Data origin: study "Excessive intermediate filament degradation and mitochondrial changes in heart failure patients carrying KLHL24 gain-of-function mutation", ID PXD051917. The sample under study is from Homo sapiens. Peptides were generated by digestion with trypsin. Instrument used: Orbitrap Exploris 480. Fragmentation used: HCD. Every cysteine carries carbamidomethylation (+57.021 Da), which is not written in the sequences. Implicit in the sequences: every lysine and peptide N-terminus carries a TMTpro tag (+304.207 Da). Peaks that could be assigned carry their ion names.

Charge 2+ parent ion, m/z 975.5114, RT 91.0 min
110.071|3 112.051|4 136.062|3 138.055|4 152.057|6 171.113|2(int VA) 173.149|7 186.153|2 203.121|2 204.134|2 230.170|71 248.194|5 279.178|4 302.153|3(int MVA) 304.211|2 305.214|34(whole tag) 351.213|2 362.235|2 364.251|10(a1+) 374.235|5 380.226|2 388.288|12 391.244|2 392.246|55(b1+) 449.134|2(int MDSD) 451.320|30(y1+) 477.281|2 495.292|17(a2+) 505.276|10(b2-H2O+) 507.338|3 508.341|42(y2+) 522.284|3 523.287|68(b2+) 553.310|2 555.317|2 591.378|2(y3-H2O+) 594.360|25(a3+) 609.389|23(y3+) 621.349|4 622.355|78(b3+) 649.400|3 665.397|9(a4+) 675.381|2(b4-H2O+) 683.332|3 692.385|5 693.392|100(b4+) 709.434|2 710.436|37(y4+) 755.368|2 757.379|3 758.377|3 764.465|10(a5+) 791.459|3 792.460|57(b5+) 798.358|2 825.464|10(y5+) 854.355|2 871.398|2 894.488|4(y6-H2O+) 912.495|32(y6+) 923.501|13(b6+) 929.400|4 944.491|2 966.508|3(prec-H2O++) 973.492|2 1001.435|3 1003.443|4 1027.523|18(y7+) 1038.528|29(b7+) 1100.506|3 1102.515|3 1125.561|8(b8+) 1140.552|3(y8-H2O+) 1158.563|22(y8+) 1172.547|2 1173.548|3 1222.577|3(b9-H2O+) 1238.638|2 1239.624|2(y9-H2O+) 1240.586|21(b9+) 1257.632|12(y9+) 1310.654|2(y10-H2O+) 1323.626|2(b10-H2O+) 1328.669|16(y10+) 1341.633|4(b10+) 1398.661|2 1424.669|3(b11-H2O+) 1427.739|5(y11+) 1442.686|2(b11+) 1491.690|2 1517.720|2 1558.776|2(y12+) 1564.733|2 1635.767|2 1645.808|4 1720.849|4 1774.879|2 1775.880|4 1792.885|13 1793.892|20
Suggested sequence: SMVAVMDSDTTGK
How sure: confident
Alternatives: nothing close
PTMs: only the fixed ones | Elemental formula: C69[13C]14H142N16[15N]4O28S2 | Calculated monoisotopic mass: 1949.0095 Da | Precursor error: -0.6 ppm | Intensity explained: 75% | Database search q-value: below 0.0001 | Protein's organism: Homo sapiens | Measured neutral mass: 1949.008 Da